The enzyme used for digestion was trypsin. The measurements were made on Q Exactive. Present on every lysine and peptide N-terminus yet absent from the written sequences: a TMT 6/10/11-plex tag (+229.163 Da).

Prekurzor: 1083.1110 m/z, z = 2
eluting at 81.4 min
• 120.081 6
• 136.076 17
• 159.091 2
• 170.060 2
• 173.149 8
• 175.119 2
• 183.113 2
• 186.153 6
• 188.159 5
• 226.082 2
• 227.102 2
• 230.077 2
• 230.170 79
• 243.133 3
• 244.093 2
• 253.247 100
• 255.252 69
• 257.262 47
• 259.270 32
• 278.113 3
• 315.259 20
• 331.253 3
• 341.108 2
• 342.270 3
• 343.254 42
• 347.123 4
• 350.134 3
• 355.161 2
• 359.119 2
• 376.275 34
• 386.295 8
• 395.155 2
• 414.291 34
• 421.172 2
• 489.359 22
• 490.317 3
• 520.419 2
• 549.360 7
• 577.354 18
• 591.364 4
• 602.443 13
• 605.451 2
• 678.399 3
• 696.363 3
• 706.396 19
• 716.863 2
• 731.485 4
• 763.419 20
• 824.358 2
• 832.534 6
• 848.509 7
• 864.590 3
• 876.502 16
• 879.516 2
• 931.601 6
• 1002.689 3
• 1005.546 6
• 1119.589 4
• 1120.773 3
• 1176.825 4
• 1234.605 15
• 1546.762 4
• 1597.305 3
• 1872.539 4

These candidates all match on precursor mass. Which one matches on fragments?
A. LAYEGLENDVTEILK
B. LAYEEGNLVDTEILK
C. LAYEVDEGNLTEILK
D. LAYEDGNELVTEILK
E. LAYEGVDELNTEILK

Answer: A
b and y ion matches: 15 for A, 10 for B, 9 for C, 11 for D and 10 for E.

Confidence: near certain, 99%
Peak labels:
136.076: Y immonium
226.082: int EN-H2O
230.077: int ND
230.170: whole tag
243.133: int LE
244.093: int EN
315.259: a1
341.108: int END-H2O
343.254: b1
350.134: int YEG
359.119: int END
376.275: y1
386.295: a2
414.291: b2
421.172: int AYEG
489.359: y2
549.360: a3
577.354: b3
602.443: y3
678.399: a4
706.396: b4
731.485: y4
763.419: b5
832.534: y5
848.509: a6
876.502: b6
931.601: y6
1005.546: b7
1119.589: b8
1234.605: b9